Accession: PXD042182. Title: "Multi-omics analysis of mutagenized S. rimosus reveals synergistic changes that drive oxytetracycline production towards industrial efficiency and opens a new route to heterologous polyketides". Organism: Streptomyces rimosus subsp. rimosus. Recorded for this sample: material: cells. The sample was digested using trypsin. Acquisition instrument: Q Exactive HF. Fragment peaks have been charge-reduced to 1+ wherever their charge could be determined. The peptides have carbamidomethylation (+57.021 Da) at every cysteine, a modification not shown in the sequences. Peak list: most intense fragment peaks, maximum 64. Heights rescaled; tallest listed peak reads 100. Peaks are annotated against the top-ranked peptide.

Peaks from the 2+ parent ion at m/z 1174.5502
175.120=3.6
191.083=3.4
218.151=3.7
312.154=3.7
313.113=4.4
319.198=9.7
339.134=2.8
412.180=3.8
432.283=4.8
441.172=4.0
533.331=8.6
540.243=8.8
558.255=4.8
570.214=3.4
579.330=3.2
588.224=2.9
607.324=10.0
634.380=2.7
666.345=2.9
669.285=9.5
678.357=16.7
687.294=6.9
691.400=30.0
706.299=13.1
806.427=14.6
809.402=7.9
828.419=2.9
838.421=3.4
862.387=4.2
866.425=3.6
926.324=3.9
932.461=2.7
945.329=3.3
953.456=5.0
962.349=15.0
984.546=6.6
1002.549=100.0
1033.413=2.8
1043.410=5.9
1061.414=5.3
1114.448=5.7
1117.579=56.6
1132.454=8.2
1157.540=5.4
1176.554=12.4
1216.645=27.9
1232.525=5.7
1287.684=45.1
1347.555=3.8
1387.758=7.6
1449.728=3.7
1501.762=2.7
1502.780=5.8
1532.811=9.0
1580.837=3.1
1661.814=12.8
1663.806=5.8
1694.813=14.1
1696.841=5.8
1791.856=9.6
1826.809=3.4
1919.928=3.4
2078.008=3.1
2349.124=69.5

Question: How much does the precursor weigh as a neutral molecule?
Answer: 2347.086 Da = 2 × (m/z − 1.00728).

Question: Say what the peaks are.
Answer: 218.151 (y2), 319.198 (y3), 432.283 (y4), 533.331 (y5), 634.380 (y6), 691.400 (y7), 806.427 (y8), 1002.549 (y10), 1117.579 (y11), 1216.645 (y12), 1287.684 (y13), 1501.762 (y15), 1661.814 (y16), 558.255 (b7), 687.294 (b8), 962.349 (b10), 1061.414 (b11), 1132.454 (b12), 984.546 (y10-H2O), 412.180 (b5-H2O), 540.243 (b7-H2O), 669.285 (b8-H2O), 1043.410 (b11-H2O), 1114.448 (b12-H2O), 312.154 (VDP internal)

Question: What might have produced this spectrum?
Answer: VGDGTGAECDVAVDPVDGTTLTAK - 99%

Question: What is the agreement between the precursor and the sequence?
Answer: The mass error is +0.4 ppm, as the calculated m/z is 1174.5497.